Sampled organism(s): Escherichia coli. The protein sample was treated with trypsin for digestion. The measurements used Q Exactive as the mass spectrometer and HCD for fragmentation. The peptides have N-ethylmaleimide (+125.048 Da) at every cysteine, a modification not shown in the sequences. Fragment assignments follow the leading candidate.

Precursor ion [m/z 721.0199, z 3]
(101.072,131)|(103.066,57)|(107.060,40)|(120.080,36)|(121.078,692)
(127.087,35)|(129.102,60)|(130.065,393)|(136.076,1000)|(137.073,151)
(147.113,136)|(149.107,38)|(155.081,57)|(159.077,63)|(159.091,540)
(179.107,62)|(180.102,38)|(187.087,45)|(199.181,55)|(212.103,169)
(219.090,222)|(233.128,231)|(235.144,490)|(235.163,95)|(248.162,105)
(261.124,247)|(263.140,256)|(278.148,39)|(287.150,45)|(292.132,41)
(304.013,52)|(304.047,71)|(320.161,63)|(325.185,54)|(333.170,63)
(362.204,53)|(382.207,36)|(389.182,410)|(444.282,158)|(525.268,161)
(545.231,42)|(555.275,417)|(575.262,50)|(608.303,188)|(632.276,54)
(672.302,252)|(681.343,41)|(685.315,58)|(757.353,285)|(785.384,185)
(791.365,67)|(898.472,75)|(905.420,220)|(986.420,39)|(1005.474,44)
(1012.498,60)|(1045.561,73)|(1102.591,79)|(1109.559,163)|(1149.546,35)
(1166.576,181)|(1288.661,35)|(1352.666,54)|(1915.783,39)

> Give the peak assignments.
- Imm-Y, 136.076
- Imm-W, 159.091
- a2, 235.144
- internal PYQ, 389.182
- b2, 263.140
- y5, 672.302
- internal PY, 261.124
- internal PY-CO, 233.128
- y5-CH4SO, 608.303
- y6, 785.384
- y10, 1166.576
- internal PN, 212.103
- y9, 1109.559
- y4, 525.268
- y1, 147.113
- Imm-Q, 101.072
- y2, 248.162
- y10-CH4SO, 1102.591
- y7, 898.472
- y9-CH4SO, 1045.561
- b7-H2O, 791.365
- internal GT, 159.077
- b3, 320.161
- y8, 1012.498
- y1-H2O, 129.102
- internal GP, 155.081
- internal PNL, 325.185
- y11, 1352.666
- y3, 362.204
- internal PYQW, 575.262
- internal GPNL, 382.207
- internal GP-CO, 127.087
- b10, 1149.546
- y11-CH4SO, 1288.661

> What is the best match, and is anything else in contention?
- VYGTPYQWGPNLLM(+15.99)YNTK [0.99]

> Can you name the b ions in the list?
b2, b3 and b10.

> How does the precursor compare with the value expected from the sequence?
Since the calculated m/z is 721.0189, the error works out to +1.3 ppm.

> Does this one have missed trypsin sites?
Missed cleavages: none.